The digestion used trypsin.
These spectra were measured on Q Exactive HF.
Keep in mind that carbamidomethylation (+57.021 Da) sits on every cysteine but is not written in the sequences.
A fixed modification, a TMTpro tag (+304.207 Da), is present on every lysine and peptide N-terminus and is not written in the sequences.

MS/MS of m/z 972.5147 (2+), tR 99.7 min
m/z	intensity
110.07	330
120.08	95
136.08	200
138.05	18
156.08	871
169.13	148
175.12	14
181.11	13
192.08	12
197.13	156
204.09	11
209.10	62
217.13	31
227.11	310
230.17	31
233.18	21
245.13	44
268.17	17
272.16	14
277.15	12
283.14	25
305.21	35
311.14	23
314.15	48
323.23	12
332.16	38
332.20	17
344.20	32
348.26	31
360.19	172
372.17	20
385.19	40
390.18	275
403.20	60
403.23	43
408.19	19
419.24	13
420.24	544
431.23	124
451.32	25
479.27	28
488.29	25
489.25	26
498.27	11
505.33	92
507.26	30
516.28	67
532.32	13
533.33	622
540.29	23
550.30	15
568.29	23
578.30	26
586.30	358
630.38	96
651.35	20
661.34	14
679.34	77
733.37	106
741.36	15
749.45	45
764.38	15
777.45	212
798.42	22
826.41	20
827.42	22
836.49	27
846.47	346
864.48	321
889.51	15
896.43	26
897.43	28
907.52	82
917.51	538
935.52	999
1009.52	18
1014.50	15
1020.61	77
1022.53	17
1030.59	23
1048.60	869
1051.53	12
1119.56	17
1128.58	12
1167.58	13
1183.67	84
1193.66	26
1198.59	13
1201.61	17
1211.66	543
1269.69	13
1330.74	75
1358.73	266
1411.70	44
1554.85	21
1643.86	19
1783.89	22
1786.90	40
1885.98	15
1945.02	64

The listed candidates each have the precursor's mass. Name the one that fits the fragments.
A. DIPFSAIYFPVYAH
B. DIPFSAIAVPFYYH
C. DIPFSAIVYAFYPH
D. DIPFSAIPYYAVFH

Choose A, DIPFSAIYFPVYAH. In terms of matched b and y ions, the counts are 20 for A, 12 for B, 12 for C and 12 for D.

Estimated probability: 99%
Matched peaks:
156.08  y1
227.11  y2
390.18  y3
489.25  y4
586.30  y5
733.37  y6
896.43  y7
1009.52  y8
1167.58  y10
1411.70  y12
420.24  b1
533.33  b2
630.38  b3
777.45  b4
864.48  b5
935.52  b6
1048.60  b7
1211.66  b8
1358.73  b9
1554.85  b11
209.10  y2-18
372.17  y3-18
846.47  b5-18
917.51  b6-18
1030.59  b7-18
1193.66  b8-18
505.33  a2
749.45  a4
836.49  a5
907.52  a6
1020.61  a7
1183.67  a8
1330.74  a9
169.13  int PV-28
197.13  int PV
217.13  int PF-28
245.13  int PF
272.16  int SAI
277.15  int IY
283.14  int YF-28
311.14  int YF
314.15  int PFS-18
332.16  int PFS
344.20  int FPV
360.19  int PVY
403.20  int PFSA
408.19  int YFP
431.23  int PVYA
507.26  int YFPV
516.28  int PFSAI
679.34  int PFSAIY
110.07  imm. H
120.08  imm. F
136.08  imm. Y
305.21  tag ion
897.43  y7 isotope